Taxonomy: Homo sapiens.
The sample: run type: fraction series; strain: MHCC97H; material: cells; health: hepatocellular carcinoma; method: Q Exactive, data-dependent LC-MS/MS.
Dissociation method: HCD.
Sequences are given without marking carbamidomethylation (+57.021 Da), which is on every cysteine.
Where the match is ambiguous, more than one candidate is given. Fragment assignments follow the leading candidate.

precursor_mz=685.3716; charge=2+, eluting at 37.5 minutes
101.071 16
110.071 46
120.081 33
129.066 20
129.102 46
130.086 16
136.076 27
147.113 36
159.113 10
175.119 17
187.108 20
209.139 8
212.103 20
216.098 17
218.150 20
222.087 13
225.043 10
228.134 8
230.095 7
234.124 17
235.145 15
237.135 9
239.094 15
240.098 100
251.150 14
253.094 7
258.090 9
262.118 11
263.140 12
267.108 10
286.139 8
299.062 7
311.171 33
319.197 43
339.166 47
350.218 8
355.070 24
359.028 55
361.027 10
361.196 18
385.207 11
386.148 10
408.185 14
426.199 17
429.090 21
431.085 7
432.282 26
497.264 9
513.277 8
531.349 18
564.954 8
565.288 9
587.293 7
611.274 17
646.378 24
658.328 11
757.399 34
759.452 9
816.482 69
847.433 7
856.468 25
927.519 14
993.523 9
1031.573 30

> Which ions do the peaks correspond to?
y1 +K (147.11), y2 +A (218.15), y3 +T (319.20), y4 +L (432.28), y5 +V (531.35), y6 +D (646.38), y8 +GL (816.48), y10 +SQ (1031.57), b2 +[-17.0265]-QQ (240.10), b3 +V (339.17), b4 +S (426.20), b6 +QG (611.27), y1-H2O (129.10), y1-NH3 (130.09), y9-NH3 (927.52), b2-H2O (222.09), b4-H2O (408.19), a2 (212.10), a3 (311.17), internal VS-CO (159.11), internal VS (187.11), internal SQ (216.10), internal QV (228.13), internal GLD (286.14), internal GLDV (385.21), imm Q (101.07)

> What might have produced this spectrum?
[-17.0265]-QQVSQGLDVLTAK
Estimated probability: 99%

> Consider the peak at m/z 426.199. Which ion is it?
m/z 426.199 is labelled b4, which refers to the first 4 residues (QQVS), charge 1+.

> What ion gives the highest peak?
That peak, m/z 240.098, is b2: the first 2 residues (QQ), charge 1+.

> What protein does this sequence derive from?
Vinculin (VCL, P18206), residues 354 to 366.